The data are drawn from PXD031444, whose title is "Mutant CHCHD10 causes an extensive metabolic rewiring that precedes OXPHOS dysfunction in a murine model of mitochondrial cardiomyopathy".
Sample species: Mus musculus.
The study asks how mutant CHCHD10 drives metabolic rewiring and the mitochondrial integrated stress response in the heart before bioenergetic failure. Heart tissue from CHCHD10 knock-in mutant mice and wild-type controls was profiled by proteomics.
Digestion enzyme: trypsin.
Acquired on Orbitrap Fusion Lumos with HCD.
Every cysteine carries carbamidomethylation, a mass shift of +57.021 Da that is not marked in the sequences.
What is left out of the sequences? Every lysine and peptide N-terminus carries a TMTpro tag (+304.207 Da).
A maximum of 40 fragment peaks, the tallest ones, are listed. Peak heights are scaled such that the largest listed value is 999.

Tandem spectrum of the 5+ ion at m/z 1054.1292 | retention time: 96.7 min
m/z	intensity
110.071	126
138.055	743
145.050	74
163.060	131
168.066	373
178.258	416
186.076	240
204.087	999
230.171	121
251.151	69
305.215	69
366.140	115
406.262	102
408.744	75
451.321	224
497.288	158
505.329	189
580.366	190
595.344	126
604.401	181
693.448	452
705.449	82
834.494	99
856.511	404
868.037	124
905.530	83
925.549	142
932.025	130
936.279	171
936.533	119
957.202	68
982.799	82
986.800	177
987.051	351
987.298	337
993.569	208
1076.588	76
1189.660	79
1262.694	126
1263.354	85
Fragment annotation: none
Top hit: no reliable match
Neutral mass: 5265.610 Da